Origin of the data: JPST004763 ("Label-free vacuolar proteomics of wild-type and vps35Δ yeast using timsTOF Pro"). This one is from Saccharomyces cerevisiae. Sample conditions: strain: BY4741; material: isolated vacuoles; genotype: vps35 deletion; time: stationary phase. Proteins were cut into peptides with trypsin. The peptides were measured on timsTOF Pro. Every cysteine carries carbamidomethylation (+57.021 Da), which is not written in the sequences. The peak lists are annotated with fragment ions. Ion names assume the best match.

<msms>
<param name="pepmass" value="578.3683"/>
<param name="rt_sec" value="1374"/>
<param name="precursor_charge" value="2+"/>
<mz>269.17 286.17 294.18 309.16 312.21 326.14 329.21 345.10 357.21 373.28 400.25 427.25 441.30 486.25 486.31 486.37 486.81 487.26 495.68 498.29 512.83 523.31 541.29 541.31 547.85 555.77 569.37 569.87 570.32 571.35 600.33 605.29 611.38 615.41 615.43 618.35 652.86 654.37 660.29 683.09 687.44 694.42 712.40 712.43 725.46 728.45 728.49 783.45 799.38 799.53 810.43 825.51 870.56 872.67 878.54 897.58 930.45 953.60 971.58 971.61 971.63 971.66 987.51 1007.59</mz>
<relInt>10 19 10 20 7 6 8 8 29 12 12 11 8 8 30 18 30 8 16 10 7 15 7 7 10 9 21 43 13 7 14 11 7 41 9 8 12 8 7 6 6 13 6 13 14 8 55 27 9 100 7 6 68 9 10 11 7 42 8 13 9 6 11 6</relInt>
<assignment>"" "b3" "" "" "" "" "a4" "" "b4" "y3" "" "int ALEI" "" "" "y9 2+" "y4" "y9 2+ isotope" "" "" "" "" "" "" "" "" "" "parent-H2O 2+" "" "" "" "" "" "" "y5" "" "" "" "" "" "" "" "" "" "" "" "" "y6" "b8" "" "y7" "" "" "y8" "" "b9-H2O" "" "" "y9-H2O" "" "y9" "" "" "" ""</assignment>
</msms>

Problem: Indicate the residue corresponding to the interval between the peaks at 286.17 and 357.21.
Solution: Observed difference: 71.04. Matching residue: alanine (A). Residue mass: 71.04.

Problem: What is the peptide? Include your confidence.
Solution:
1) LATAALEIILK - 99%

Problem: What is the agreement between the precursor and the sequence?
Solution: A theoretical m/z of 578.3710 puts the error at -4.7 ppm.

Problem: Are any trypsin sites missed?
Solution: There are none.

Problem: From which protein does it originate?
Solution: Nucleoporin NUP192 (NUP192, P47054), residues 1075 to 1085.